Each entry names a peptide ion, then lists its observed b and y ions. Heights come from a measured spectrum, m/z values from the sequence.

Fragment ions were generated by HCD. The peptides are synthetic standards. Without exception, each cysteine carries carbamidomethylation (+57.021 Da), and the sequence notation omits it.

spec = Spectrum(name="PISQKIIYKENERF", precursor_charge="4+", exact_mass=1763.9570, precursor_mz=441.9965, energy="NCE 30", peak_list=[(166.086,3.00,"y1"),(211.144,24.00,"b2"),(277.668,5.00,"b5++"),(298.176,14.00,"b3"),(322.187,11.00,"y2"),(334.211,17.00,"b6++"),(411.709,43.99,"y6++"),(426.235,16.00,"b4"),(447.250,5.00,"y10+++"),(451.230,10.00,"y3"),(493.241,81.98,"y7++"),(518.947,49.00,"y12+++"),(549.783,100.00,"y8++"),(554.330,27.00,"b5"),(556.642,23.00,"y13+++"),(565.273,31.01,"y4"),(600.853,3.00,"b10++"),(606.325,66.99,"y9++"),(667.414,3.00,"b6"),(670.372,23.00,"y10++"),(694.315,62.99,"y5"),(734.401,4.00,"y11++"),(777.917,28.00,"y12++"),(822.410,36.01,"y6"),(985.474,30.00,"y7"),(1098.558,5.00,"y8"),(1211.642,3.00,"y9")])

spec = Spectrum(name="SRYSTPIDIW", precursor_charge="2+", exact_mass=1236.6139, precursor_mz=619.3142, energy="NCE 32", peak_list=[(205.097,22.00,"y1"),(318.181,5.00,"y2"),(346.672,8.00,"b6++"),(460.727,2.00,"b8++"),(494.236,1.00,"b4"),(595.283,18.01,"b5"),(643.345,1.00,"y5"),(805.420,7.00,"b7"),(920.447,100.00,"b8"),(1033.531,18.01,"b9")])

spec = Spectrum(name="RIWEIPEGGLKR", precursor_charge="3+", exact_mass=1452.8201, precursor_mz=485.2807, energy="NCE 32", peak_list=[(175.119,7.00,"y1"),(237.163,1.00,"y4++"),(265.674,7.00,"y5++"),(270.192,3.00,"b2"),(293.161,2.00,"b4++"),(303.214,2.00,"y2"),(378.722,46.00,"y7++"),(416.298,1.00,"y3"),(456.272,10.00,"b3"),(473.319,3.00,"y4"),(530.341,37.99,"y5"),(585.314,100.00,"b4"),(659.383,27.00,"y6"),(698.398,39.99,"b5"),(756.436,68.02,"y7"),(924.494,2.00,"b7")])

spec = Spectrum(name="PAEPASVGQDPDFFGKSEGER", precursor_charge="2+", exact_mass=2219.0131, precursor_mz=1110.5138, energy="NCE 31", peak_list=[(169.097,26.00,"b2"),(175.119,9.00,"y1"),(298.140,40.99,"b3"),(304.162,1.00,"y2"),(361.183,12.00,"y3"),(395.193,5.00,"b4"),(466.230,17.00,"b5"),(490.226,4.00,"y4"),(553.262,11.00,"b6"),(577.258,16.00,"y5"),(634.799,7.00,"y11++"),(652.330,7.00,"b7"),(705.353,4.00,"y6"),(709.352,3.00,"b8"),(762.374,16.00,"y7"),(784.852,4.00,"y14++"),(834.387,4.00,"y15++"),(837.410,3.00,"b9"),(877.903,6.00,"y16++"),(909.442,12.00,"y8"),(913.421,2.00,"y17++"),(952.437,18.99,"b10"),(961.948,48.00,"y18++"),(1026.469,5.00,"y19++"),(1056.511,31.01,"y9"),(1061.987,3.00,"y20++"),(1164.517,3.00,"b12"),(1171.538,3.00,"y10"),(1268.591,100.00,"y11"),(1383.618,12.00,"y12"),(1511.676,4.00,"y13"),(1568.698,31.01,"y14"),(1643.770,1.00,"b16"),(1667.766,8.00,"y15"),(1754.798,7.00,"y16"),(1825.835,3.00,"y17"),(1922.888,7.00,"y18")])

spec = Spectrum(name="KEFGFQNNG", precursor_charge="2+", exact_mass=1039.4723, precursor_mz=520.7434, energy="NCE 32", peak_list=[(190.082,23.00,"y2"),(258.145,26.00,"b2"),(304.125,13.00,"y3"),(305.155,6.00,"b5++"),(369.184,12.00,"b6++"),(405.213,58.98,"b3"),(426.206,5.00,"b7++"),(432.184,7.00,"y4"),(462.235,54.98,"b4"),(609.303,100.00,"b5"),(737.362,48.00,"b6"),(851.405,34.01,"b7")])

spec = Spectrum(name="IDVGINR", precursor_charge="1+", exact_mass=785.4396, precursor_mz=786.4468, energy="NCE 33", peak_list=[(175.119,13.00,"y1"),(229.118,2.00,"b2"),(289.162,3.00,"y2"),(385.208,11.00,"b4"),(459.267,2.00,"y4"),(498.292,2.00,"b5"),(558.336,100.00,"y5"),(673.363,1.00,"y6")])

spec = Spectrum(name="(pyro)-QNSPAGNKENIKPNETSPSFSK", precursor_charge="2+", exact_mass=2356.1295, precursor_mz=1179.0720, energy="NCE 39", peak_list=[(147.113,11.00,"y1"),(226.082,8.00,"b2"),(234.145,37.01,"y2"),(313.114,5.00,"b3"),(381.213,27.00,"y3"),(410.167,33.01,"b4"),(468.245,100.00,"y4"),(481.204,29.00,"b5"),(538.226,11.00,"b6"),(565.298,81.98,"y5"),(652.330,24.00,"y6"),(681.344,3.00,"b13++"),(753.378,8.00,"y7"),(882.420,7.00,"y8"),(909.406,16.00,"b9"),(996.463,6.00,"y9"),(1023.449,18.99,"b10"),(1093.516,38.99,"y10"),(1136.533,10.00,"b11"),(1221.611,13.00,"y11"),(1264.628,5.00,"b12"),(1448.738,4.00,"y13")])

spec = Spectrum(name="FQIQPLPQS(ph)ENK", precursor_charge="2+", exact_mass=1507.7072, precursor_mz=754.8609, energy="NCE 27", peak_list=[(147.113,11.00,"y1"),(276.134,100.00,"b2"),(389.218,30.00,"b3"),(496.726,8.00,"y8++"),(517.277,16.00,"b4"),(617.297,11.00,"y10++"),(727.414,10.00,"b6"),(782.308,33.01,"y6"),(992.445,87.99,"y8"),(1233.588,26.00,"y10")])